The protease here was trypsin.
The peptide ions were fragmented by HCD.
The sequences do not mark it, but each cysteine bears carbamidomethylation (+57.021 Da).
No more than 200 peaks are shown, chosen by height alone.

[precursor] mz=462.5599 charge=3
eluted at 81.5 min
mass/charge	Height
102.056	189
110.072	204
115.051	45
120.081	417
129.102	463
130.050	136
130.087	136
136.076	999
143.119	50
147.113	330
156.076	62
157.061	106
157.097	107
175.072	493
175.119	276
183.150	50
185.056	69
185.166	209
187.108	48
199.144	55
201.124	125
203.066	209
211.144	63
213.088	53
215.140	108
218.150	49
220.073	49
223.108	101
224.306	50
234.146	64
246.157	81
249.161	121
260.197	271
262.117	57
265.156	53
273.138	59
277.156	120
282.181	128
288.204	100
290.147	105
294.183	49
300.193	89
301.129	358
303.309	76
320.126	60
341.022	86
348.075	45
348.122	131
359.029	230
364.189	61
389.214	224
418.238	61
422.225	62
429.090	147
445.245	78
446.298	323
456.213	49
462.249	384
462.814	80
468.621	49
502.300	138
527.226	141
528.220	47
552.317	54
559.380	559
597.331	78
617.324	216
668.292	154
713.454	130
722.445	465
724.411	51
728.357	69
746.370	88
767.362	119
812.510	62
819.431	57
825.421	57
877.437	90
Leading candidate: HYPEIEDLVDR
Confidence: very strong, 99%
Competing matches: none close
Calculated monoisotopic mass: 1384.6623 Da | Matched intensity: 26% | Stretches of unproven order: H1-Y2, P3-E4
Labelled peaks:
| m/z | ion |
|---|---|
| 102.056 | imm. E |
| 110.072 | imm. H |
| 136.076 | imm. Y |
| 175.119 | y1 |
| 273.138 | a2 |
| 290.147 | y2 |
| 301.129 | b2 |
| 389.214 | y3 |
| 502.300 | y4 |
| 527.226 | b4 |
| 617.324 | y5 |
| 728.357 | y6-H2O |
| 746.370 | y6 |